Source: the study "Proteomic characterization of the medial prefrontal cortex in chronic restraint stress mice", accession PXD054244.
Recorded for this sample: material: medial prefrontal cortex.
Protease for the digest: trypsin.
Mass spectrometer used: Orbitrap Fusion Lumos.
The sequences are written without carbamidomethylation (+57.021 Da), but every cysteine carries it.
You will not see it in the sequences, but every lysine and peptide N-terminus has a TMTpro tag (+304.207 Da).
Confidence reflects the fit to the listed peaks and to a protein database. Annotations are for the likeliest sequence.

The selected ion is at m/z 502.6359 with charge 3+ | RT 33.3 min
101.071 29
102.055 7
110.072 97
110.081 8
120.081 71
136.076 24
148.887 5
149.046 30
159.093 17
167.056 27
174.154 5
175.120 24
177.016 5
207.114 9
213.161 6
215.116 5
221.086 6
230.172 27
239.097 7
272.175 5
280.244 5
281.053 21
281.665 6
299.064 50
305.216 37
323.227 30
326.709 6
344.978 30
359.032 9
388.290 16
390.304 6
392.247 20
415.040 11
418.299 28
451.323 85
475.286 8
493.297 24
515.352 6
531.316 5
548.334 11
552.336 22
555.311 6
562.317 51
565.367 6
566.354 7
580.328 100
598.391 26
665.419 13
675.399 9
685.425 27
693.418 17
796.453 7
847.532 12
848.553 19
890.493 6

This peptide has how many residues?
8 residues in total.

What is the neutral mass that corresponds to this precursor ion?
1504.886 Da, which is the difference m/z − 1.00728 multiplied by 3.

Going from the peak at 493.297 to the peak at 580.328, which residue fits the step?
They sit 87.031 apart, and that matches serine (S) (residue mass 87.032).

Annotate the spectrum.
- immonium Q, 101.07
- immonium F, 120.08
- cleaved tag, 305.22
- b1, 392.25
- y1, 451.32
- b2-H2O, 475.29
- b2, 493.30
- a3, 552.34
- b3-H2O, 562.32
- b3, 580.33
- y2, 598.39
- a4, 665.42
- b4-H2O, 675.40
- y3, 685.43
- b4, 693.42
- y4-NH3, 796.45
- b6-H2O, 890.49

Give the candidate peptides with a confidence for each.
STSIQSFK, 0.99

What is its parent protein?
Plastin-3 (Pls3, Q99K51), residues 538 to 545.